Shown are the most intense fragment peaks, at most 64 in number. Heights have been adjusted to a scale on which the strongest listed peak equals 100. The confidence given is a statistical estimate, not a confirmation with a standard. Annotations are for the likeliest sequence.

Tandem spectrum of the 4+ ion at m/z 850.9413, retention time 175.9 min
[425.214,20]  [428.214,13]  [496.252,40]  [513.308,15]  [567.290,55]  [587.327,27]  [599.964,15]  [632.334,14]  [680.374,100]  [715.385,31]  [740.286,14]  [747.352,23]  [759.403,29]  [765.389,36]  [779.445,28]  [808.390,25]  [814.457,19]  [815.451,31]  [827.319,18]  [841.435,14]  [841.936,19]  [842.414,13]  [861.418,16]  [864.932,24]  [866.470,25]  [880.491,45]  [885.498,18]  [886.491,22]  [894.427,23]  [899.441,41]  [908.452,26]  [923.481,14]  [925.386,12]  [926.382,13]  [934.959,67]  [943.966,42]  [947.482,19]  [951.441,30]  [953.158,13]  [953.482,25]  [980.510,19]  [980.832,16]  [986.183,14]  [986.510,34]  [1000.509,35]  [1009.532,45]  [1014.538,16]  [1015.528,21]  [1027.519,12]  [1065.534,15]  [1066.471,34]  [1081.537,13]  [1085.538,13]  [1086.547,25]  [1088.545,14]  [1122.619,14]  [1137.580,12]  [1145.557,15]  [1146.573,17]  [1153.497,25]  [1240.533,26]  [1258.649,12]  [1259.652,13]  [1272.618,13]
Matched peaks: [(587.327, "y5"), (715.385, "y6"), (814.457, "y7"), (885.498, "y8"), (899.441, "y16-H2O(2+)"), (908.452, "y16(2+)"), (986.510, "y17(2+)"), (1014.538, "y9"), (1137.580, "b22(2+)"), (1258.649, "b24(2+)")]
Ranked matches:
* K[Carboxymethyl]SVVTTVVTAADAAGRFPSQNDLEAVQGNIQR [0.25]
Observed mass: 3399.736 Da

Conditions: The sample: organism: Synechococcus; treatment: cyanophage infection. Digested with trypsin. The peptide ions were fragmented by HCD; the mass spectrometer was Q Exactive.